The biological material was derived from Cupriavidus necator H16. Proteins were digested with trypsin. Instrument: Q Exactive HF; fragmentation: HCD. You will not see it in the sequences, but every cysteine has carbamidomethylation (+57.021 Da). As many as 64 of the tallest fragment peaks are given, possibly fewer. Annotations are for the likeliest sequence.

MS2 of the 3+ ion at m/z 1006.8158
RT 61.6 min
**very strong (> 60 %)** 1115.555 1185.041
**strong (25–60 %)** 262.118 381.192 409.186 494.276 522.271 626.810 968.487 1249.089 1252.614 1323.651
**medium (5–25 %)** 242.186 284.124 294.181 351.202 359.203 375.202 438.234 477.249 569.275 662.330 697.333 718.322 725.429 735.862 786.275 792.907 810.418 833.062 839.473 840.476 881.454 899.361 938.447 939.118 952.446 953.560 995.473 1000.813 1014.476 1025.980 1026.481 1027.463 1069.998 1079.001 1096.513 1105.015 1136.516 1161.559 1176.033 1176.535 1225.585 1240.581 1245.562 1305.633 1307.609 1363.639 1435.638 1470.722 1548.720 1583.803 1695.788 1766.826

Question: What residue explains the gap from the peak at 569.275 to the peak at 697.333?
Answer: gap=128.058; residue=glutamine (Q); residue mass=128.059

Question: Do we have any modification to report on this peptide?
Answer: None to report.

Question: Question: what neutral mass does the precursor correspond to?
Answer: 3017.426 Da [(m/z − 1.00728) × 3].

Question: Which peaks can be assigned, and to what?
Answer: 294.181 = y2 | 351.202 = y3 | 438.234 = y4 | 569.275 = y5 | 697.333 = y6 | 810.418 = y7 | 881.454 = y8 | 968.487 = y9 | 1115.555 = y10 | 1252.614 = y11 | 626.810 = y11 2+ | 1323.651 = y12 | 662.330 = y12 2+ | 1470.722 = y13 | 735.862 = y13 2+ | 1583.803 = y14 | 1014.476 = y18 2+ | 1079.001 = y19 2+ | 1136.516 = y20 2+ | 1185.041 = y21 2+ | 1249.089 = y22 2+ | 1305.633 = y23 2+ | 262.118 = b3 | 409.186 = b4 | 522.271 = b5 | 1435.638 = b13 | 718.322 = b13 2+ | 1548.720 = b14 | 1695.788 = b15 | 1766.826 = b16 | 952.446 = b17 2+ | 1025.980 = b18 2+ | 1105.015 = b20 2+ | 1161.559 = b21 2+ | 1225.585 = b22 2+ | 1069.998 = y19-H2O 2+ | 1176.033 = y21-H2O 2+ | 1176.535 = y21-NH3 2+ | 1240.581 = y22-NH3 2+ | 381.192 = a4 | 494.276 = a5 | 1000.813 = precursor-H2O 3+ | 242.186 = internal-IK | 1026.481 = b18 2+ iso1

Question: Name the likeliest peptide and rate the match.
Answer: GFGFIKPDEGEEELFAHFSAIQMSGFK, confident